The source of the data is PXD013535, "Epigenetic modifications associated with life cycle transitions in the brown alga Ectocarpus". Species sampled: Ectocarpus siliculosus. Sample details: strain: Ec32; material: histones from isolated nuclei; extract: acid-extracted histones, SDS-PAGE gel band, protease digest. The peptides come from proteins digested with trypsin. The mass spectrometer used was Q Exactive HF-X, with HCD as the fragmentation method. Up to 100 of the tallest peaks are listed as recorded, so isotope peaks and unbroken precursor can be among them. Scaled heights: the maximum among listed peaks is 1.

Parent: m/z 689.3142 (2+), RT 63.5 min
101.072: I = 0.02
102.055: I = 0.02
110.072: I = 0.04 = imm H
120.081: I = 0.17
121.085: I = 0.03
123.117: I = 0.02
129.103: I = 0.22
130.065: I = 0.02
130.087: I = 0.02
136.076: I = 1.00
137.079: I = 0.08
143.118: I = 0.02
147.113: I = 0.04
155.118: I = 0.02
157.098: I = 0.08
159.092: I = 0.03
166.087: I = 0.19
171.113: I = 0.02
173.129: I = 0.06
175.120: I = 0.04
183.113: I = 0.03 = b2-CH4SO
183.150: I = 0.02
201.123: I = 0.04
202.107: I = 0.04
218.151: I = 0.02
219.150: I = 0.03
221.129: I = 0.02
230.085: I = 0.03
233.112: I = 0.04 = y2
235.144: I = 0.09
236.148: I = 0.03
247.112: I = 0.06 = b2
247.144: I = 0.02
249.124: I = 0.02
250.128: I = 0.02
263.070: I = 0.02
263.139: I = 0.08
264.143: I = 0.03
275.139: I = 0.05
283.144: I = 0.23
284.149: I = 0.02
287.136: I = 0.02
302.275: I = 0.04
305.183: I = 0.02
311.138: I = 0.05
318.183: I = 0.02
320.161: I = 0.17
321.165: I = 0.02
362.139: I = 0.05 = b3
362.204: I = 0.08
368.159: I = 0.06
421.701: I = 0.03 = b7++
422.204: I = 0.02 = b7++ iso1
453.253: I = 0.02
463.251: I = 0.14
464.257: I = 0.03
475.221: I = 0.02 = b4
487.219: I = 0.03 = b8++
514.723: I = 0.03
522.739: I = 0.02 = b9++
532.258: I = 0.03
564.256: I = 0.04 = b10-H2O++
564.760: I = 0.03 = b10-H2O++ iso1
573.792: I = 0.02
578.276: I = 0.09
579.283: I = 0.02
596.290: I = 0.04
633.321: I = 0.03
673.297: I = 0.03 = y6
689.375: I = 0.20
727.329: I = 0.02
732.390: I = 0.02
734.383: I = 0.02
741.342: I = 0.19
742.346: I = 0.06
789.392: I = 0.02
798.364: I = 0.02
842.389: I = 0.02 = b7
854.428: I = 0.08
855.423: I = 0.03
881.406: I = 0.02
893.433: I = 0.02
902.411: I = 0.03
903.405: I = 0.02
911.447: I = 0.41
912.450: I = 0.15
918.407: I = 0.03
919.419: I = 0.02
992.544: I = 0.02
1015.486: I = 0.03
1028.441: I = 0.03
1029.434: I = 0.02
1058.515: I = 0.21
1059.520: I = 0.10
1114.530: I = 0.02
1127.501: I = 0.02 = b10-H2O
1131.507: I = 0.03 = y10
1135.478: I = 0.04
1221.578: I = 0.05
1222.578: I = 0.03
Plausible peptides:
#1 VM(+15.99)DLMVHMATVD - 0.80
#2 another sequence or form - 0.20